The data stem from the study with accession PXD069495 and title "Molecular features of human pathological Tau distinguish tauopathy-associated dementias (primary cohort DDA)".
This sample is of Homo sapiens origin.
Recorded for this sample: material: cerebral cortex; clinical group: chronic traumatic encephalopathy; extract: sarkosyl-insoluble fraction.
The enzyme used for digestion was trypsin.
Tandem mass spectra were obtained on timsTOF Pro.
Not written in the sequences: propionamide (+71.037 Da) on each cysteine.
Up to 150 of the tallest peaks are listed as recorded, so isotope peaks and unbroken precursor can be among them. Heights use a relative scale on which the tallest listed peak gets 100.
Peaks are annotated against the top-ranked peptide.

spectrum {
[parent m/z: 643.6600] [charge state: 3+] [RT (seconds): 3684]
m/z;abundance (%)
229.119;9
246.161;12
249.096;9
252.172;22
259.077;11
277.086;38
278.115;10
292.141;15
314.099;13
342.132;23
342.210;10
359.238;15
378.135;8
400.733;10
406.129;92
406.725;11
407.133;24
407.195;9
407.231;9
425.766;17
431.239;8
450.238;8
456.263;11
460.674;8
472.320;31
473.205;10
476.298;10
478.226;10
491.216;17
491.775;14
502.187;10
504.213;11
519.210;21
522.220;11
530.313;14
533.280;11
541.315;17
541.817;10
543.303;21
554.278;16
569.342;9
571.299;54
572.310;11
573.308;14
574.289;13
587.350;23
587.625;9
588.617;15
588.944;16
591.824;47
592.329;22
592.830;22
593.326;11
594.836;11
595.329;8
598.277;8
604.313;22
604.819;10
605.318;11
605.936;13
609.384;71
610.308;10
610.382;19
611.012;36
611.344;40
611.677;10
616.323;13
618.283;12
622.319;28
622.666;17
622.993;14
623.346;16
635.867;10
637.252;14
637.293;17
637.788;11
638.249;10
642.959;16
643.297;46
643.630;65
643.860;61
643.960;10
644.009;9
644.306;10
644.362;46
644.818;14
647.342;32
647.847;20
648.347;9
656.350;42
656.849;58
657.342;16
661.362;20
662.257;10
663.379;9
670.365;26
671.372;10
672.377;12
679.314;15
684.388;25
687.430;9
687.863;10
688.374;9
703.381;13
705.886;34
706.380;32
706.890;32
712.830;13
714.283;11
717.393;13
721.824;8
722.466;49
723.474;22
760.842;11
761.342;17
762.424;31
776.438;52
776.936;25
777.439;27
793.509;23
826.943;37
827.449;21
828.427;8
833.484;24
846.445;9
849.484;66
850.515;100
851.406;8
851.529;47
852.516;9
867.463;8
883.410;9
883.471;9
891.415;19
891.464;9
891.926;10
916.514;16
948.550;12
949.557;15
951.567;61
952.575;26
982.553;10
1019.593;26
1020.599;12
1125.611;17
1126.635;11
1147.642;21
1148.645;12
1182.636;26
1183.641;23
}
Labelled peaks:
246.161,y2 +AR
359.238,y3 +L
472.320,y4 +I
609.384,y5 +H
722.466,y6 +L
793.509,y7 +A
850.515,y8 +G
425.766,y8++
951.567,y9 +T
476.298,y9++
1125.611,y10 +C
1182.636,y11 +G
591.824,y11++
656.350,y12++ +E
705.886,y13++ +V
762.424,y14++ +I
826.943,y15++ +E
891.464,y16++ +E
277.086,b2 +M[+15.9949]E
406.129,b3 +E
519.210,b4 +I
618.283,b5 +V
342.210,y3-NH3
833.484,y8-NH3
647.342,y12-H2O++
259.077,b2-H2O
342.132,b3-CH4SO
554.278,b5-CH4SO
378.135,a3
491.216,a4
229.119,VE internal
407.133,b3 iso1
592.329,y11++ iso1
592.830,y11++ iso2
593.326,y11++ iso3
610.382,y5 iso1
647.847,y12-H2O++ iso1
648.347,y12-H2O++ iso2
656.849,y12++ iso1
723.474,y6 iso1
827.449,y15++ iso1
952.575,y9 iso1
1183.641,y11 iso1
Hits:
1. M[+15.9949]EEIVEGCTGALHILAR - 0.99
Modifications: oxidation on M1 | Calculated mass: 1927.9496 Da | Cleavages seen: 15 of 16 | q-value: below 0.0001